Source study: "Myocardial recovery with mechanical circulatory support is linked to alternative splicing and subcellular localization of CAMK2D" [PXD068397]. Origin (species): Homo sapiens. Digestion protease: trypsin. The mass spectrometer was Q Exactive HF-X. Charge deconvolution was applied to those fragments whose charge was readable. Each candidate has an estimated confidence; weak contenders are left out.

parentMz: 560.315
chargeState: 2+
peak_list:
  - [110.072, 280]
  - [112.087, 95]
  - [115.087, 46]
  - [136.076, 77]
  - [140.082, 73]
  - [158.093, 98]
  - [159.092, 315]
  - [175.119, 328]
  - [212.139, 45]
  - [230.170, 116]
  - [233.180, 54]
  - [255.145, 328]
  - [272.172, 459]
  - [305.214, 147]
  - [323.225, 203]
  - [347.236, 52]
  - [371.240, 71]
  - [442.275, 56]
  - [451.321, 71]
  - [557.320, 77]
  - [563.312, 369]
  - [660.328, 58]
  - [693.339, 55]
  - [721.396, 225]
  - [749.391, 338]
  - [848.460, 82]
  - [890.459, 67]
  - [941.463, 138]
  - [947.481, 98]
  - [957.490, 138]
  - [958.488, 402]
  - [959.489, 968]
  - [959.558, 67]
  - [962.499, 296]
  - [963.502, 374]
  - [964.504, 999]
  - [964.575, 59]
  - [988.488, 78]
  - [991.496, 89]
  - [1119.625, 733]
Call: [TMTpro]-GSNWVPR, 90%
Modifications: a TMTpro tag on the N-terminus
Calculated monoisotopic mass: 1118.6157 Da
Share of listed intensity explained: 42%
Bond coverage: 4 of 6
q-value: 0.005
Protein: Eukaryotic translation initiation factor 4 gamma 1 (EIF4G1, Q04637)
Location: 987-993
Measured neutral mass: 1118.615 Da
Residues whose order the peaks leave open: G1-N3
Ions assigned: 112.087 [Imm-R-NH3]; 158.093 [y1-NH3]; 159.092 [Imm-W]; 175.119 [y1]; 255.145 [y2-NH3]; 272.172 [y2]; 305.214 [tag ion]; 371.240 [y3]; 557.320 [y4]; 563.312 [b3]; 721.396 [a4]; 749.391 [b4]; 848.460 [b5]; 1119.625 [precursor]